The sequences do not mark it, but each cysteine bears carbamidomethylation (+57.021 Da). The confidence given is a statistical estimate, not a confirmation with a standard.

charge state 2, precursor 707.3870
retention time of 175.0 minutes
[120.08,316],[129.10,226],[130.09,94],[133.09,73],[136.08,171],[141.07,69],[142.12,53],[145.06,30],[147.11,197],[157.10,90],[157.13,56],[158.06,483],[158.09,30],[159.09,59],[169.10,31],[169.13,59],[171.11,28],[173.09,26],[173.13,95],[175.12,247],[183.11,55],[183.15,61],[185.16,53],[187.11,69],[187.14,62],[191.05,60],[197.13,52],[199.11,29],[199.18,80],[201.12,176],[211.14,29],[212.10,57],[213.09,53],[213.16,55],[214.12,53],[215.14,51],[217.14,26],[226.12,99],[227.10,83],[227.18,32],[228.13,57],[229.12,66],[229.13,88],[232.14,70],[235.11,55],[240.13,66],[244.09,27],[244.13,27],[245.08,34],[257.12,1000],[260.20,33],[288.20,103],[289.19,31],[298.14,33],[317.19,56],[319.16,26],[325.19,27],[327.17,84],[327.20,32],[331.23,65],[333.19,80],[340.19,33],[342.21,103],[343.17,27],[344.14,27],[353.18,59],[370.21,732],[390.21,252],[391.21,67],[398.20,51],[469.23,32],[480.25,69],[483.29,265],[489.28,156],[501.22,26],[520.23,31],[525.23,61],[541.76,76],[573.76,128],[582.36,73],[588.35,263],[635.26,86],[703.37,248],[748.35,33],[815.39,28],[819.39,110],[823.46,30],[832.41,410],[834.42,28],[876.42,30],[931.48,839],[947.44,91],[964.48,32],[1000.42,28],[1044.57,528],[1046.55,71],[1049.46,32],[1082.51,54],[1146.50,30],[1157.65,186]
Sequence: [Carbamyl]-NVLIVEDVVGTGR
Probability: 99%
PTMs: carbamylation on the N-terminus
Precursor error: -2.0 ppm
Explained intensity: 63%
Cleavages seen: 12 of 12
Protein match: Phosphoribosyltransferase domain-containing protein 1 (PRTFDC1, Q9NRG1)
Protein's organism: Homo sapiens
Measured neutral mass: 1412.759 Da
Peak assignments:
internal VG-CO 129.10
internal VG 157.10
b1 158.06
y1-NH3 158.09
y1 175.12
internal VL-CO 185.16
internal LI-CO 199.18
internal VE-CO 201.12
internal VL 213.16
internal LI 227.18
internal VE 229.12
a2 229.13
y2 232.14
internal ED 245.08
b2 257.12
y3 333.19
a3 342.21
internal VED 344.14
b3-NH3 353.18
b3 370.21
y4 390.21
b4 483.29
y5 489.28
b5 582.36
y6 588.35
y7 703.37
y8-NH3 815.39
y8 832.41
y9 931.48
y10 1044.57
y11 1157.65

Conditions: Derived from Homo sapiens. Sample details: run type: fraction series; strain: HEK293; material: cells; dose: 250 µg peptide; fraction: 01. Digestion protease: trypsin. Fragmentation by HCD.